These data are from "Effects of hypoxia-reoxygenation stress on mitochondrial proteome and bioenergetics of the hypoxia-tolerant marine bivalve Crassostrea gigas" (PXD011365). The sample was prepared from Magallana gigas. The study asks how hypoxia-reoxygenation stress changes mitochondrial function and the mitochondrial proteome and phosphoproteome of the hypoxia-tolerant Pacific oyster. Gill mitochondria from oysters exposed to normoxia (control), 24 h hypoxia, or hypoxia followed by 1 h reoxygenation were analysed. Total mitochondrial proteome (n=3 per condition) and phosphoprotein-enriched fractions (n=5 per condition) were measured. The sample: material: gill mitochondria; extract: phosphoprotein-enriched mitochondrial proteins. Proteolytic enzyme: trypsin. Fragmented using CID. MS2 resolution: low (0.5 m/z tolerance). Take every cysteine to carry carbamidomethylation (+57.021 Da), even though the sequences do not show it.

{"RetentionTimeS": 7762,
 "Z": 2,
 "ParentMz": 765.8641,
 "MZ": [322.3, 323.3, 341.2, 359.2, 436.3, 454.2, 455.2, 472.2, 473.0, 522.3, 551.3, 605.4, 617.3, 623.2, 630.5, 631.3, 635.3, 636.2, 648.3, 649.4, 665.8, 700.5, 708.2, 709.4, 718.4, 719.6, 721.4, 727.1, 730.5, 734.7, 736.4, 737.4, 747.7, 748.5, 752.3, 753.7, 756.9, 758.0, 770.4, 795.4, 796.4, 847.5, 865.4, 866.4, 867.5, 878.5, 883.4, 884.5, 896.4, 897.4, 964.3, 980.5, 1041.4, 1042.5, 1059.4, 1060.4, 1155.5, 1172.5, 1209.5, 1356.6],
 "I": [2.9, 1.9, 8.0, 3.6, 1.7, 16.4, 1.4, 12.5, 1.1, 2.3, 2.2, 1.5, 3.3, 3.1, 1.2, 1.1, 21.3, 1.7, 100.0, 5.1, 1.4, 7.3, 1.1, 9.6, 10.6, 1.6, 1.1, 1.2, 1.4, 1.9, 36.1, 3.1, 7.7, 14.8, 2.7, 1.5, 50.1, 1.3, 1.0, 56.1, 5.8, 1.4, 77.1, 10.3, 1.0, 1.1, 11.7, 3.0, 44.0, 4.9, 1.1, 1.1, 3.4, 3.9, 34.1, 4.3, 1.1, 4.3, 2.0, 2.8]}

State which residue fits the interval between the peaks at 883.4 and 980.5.
Observed 97.1, residue mass 97.1, matched to proline (P).

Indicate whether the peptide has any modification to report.
Yes, specifically acetylation on the N-terminus.

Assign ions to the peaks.
322.3 -> y2 +FR; 551.3 -> y4 +DN; 648.3 -> y5 +P; 795.4 -> y6 +F; 896.4 -> y7 +T; 1059.4 -> y8 +Y; 1172.5 -> y9 +L; 709.4 -> y12^2 +SGT; 359.2 -> b4; 472.2 -> b5 +L; 635.3 -> b6 +Y; 736.4 -> b7 +T; 883.4 -> b8 +F; 980.5 -> b9 +P; 1209.5 -> b11 +DN; 1356.6 -> b12 +F; 1041.4 -> y8-H2O; 1042.5 -> y8-NH3; 700.5 -> y12-H2O^2; 341.2 -> b4-H2O; 454.2 -> b5-H2O; 617.3 -> b6-H2O; 718.4 -> b7-H2O; 865.4 -> b8-H2O; 756.9 -> p-H2O^2; 455.2 -> b5-H2O 13C; 636.2 -> b6 13C; 649.4 -> y5 13C; 737.4 -> b7 13C; 796.4 -> y6 13C; 866.4 -> b8-H2O 13C; 884.5 -> b8 13C; 897.4 -> y7 13C; 1060.4 -> y8 13C

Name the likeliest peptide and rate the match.
[Acetyl]-ASGTLYTFPDNFR
Confidence: 99%
Could also be: -